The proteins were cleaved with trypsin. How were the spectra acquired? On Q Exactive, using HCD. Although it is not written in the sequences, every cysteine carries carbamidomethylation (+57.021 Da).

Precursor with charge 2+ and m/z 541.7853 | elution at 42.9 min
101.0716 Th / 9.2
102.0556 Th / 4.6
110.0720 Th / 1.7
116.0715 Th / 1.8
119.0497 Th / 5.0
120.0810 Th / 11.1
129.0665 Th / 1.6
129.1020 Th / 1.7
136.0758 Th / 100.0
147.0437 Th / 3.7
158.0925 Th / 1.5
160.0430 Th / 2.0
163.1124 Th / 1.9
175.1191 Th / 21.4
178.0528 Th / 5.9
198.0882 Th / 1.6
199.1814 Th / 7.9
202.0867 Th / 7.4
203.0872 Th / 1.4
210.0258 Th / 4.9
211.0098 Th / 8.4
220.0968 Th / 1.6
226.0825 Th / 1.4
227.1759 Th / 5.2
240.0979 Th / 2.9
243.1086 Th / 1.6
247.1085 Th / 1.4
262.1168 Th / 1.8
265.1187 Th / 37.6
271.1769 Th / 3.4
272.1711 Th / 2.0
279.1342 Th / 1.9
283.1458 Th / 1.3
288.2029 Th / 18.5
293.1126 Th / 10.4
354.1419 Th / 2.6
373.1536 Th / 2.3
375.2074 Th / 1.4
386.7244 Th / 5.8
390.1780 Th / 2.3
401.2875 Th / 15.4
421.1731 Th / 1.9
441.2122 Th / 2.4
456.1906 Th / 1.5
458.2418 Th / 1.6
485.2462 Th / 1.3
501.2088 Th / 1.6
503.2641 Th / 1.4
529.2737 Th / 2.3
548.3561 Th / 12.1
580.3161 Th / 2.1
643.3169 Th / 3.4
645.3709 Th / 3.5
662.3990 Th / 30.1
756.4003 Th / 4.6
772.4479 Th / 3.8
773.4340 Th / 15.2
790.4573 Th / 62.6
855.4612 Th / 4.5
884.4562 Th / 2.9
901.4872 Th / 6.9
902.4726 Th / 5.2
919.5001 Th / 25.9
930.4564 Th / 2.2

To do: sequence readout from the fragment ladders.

Since the precursor at m/z 541.7853 has charge 2+, its neutral mass is 1081.556 Da.

y ladder, read from the C-terminal end, beginning with water plus a proton (19.018):
y1 175.1191: +156.1013 = R
y2 288.2029: +113.0838 = L/I
y3 401.2875: +113.0846 = L/I
y4 548.3561: +147.0686 = F
y5 662.3990: +114.0429 = N
y6 790.4573: +128.0583 = Q
y7 919.5001: +129.0428 = E
Gap between the last y ion and the whole peptide (MH+): 163.06 = Y

We read the b series from the N-terminus, starting from a proton (1.007):
b2 293.1126: +292.1053 = a gap that may be E + Y (this step gives no order)
b3 421.1731: +128.0605 = Q

The spectrum matches YEQNFIIR, whose calculated mass is 1081.556 Da. The masses do not tell L from I, so that choice is not read from the ladders.

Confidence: 99%
What each peak is: 175.1191: y(1), 288.2029: y(2), 401.2875: y(3), 548.3561: y(4), 662.3990: y(5), 790.4573: y(6), 919.5001: y(7), 293.1126: b(2), 421.1731: b(3), 158.0925: y(1)-NH3, 271.1769: y(2)-NH3, 645.3709: y(5)-NH3, 773.4340: y(6)-NH3, 901.4872: y(7)-H2O, 902.4726: y(7)-NH3, 265.1187: a(2), 199.1814: internal II-CO, 227.1759: internal II, 243.1086: internal QN, 262.1168: internal NF, 390.1780: internal QNF, 503.2641: internal QNFI, 101.0716: Imm-Q, 102.0556: Imm-E, 120.0810: Imm-F, 136.0758: Imm-Y